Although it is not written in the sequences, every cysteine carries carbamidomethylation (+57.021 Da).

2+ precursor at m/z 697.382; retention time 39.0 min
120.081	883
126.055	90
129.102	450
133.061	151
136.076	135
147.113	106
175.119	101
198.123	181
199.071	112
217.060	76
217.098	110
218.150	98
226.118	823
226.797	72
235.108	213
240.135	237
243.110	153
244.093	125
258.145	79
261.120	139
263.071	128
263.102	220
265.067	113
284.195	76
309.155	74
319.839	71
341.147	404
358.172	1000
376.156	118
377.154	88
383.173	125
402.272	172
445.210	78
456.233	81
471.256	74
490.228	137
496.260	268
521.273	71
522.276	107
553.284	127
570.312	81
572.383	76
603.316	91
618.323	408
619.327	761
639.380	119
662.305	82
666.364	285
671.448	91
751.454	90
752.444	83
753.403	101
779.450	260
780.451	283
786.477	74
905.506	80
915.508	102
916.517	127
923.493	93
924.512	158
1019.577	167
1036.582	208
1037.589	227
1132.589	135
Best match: EKPPGMIGILPQN (prob. 98%)
Theoretical neutral mass: 1392.7435 Da
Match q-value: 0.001
Specificity: one end was not made by the enzyme
Order taken from the database: E1-K2, P3-I7, G8-I9
Labelled peaks:
133.061: y1
240.135: b2-H2O
243.110: y2-H2O
244.093: y2-NH3
258.145: b2
261.120: y2
284.195: IGI internal
341.147: y3-NH3
358.172: y3
383.173: PPGM internal
471.256: y4
496.260: PPGMI internal
553.284: PPGMIG internal
753.403: b7
923.493: b9
1036.582: b10
1037.589: b10 iso1

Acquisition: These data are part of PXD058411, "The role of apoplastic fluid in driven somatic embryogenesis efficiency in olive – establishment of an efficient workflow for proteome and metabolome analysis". The sample was taken from Olea europaea subsp. europaea. Sample conditions: strain: cultivar Galega vulgar, embryogenic line; material: conditioned culture medium (secretome). The proteins underwent trypsin digestion. Spectra from Orbitrap Exploris 240.